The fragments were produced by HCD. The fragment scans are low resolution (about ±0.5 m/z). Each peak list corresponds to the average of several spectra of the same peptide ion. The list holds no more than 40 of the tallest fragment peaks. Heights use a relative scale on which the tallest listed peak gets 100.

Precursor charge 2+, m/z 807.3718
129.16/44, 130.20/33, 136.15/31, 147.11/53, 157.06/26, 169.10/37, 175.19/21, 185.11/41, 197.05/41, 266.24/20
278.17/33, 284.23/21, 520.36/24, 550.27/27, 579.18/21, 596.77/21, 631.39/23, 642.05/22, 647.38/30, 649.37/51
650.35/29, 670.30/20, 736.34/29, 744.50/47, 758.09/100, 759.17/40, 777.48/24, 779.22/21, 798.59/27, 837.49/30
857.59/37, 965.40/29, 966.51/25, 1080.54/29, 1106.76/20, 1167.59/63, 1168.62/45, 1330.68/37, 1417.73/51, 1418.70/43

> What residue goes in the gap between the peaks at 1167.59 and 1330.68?
The gap is 163.09, which matches tyrosine (Y), residue mass 163.06.

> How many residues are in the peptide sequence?
The peptide has 14 residues.

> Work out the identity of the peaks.
147.11: y1 +K | 278.17: y2 +M | 520.36: y4 +EI | 736.34: y6 +SE | 837.49: y7 +T | 1080.54: y9 +DQ | 1167.59: y10 +S | 1330.68: y11 +Y | 1417.73: y12 +S | 758.09: y13^2+ +P | 197.05: b2 +VP | 284.23: b3 +S | 777.48: b7 | 129.16: y1-18 | 266.24: b3-18 | 169.10: a2 | 631.39: y5-18 or b6-18 | 649.37: y5 or b6 | 965.40: b9 or y8 | 798.59: prec-18^2+ | 136.15: imm Y | 1168.62: y10 isotope | 1418.70: y12 isotope

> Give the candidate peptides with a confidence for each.
VPSYSDQTSEEIMK
Probability: 0.99

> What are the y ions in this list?
y1, y2, y4, y6, y7, y9, y10, y11, y12 and y13.

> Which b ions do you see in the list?
b2, b3 and b7.

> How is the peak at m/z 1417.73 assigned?
What appears at m/z 1417.73 is y12, namely the last 12 residues (SYSDQTSEEIMK), charge 1+.

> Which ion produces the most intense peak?
It is y13^2+ at m/z 758.09: the last 13 residues (PSYSDQTSEEIMK), charge 2+.